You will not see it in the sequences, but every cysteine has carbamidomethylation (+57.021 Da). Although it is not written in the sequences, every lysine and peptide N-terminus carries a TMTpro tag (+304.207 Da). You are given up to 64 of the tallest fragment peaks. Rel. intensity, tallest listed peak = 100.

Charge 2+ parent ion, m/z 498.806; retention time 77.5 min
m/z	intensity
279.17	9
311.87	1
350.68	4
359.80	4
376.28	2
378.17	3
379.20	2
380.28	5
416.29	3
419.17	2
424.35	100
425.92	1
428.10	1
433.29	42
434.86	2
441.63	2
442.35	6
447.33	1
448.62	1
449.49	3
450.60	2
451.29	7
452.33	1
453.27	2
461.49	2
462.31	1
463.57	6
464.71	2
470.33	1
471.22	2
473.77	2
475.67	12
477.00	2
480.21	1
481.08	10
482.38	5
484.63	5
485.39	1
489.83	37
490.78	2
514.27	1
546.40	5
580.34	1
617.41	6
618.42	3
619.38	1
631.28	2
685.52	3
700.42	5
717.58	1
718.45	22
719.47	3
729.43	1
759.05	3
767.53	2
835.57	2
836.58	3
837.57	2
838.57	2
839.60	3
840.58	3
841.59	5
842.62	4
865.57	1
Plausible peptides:
1. AAVATFL 99%
PTMs: only the fixed ones
Formula: C41[13C]7H78N8[15N]2O12
Cleavages seen: 4 of 6
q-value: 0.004
Cleavage: one end was not made by the enzyme
Order not shown by the fragments: A2-V3, F6-L7
Interpreted peaks:
279.17,y2
380.28,y3
451.29,y4
376.28,b1
546.40,b3
617.41,b4
718.45,b5
700.42,b5-H2O
489.83,prec-H2O²⁺
452.33,y4 M+1
719.47,b5 M+1

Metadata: Source species: Homo sapiens. Sample conditions: material: retina (macular punch inferior to fovea); mixed in multiplex: post-mortem interval 12 h and 18 h, 7 donors; fraction: high pH fraction 26% acetonitrile. The sample was digested using trypsin. Spectra from Orbitrap Eclipse, fragmentation method CID. Expect fragment mass errors of up to 0.5 m/z.